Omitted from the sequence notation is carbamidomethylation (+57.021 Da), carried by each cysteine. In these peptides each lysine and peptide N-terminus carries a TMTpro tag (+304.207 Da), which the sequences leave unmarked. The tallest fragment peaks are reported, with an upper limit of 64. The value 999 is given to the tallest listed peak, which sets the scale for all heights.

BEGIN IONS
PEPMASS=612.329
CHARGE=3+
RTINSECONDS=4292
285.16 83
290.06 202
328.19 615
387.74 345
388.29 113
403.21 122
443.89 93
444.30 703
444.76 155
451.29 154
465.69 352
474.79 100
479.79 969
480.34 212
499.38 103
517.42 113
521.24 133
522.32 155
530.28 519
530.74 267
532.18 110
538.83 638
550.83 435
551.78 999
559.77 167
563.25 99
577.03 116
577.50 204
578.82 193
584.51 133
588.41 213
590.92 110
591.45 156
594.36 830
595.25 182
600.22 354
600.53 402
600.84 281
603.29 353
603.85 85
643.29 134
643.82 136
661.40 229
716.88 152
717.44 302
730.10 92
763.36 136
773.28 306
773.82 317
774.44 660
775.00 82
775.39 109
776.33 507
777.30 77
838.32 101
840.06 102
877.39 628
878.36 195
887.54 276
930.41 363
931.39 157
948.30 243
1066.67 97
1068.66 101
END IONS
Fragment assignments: 290.06: y2, 403.21: y3, 474.79: y8²⁺, 479.79: b7²⁺, 499.38: b2-H2O, 517.42: b2, 530.28: b8²⁺, 532.18: y4, 559.77: y10²⁺, 578.82: b9-H2O²⁺, 588.41: b3, 643.29: y5-H2O or b10-H2O²⁺, 661.40: y5, 716.88: b11²⁺, 717.44: b4, 773.82: b12²⁺, 774.44: b5, 776.33: y6, 777.30: y6 iso1, 877.39: y7, 878.36: y7 iso1, 887.54: b6
Matches:
* LVAEGLATDEEIDR - confident, 99%
Modified residues: only the fixed ones
Calculated mass: 1833.9645 Da
Organism: Streptomyces formicae
Order not shown by the fragments: L1-V2, D13-R14

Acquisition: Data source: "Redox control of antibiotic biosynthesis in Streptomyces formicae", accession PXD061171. The biological material was derived from Streptomyces formicae. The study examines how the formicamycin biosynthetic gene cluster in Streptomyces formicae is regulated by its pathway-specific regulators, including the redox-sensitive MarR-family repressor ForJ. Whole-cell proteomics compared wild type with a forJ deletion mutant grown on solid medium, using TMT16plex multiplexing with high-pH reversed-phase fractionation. The sample: material: whole-cell biomass; medium: SFM agar; time: 5 days growth. Protein cleavage by trypsin. Mass spectrometer Orbitrap Eclipse, fragmentation CID. Fragments were measured at unit resolution, so match them within 0.5 m/z.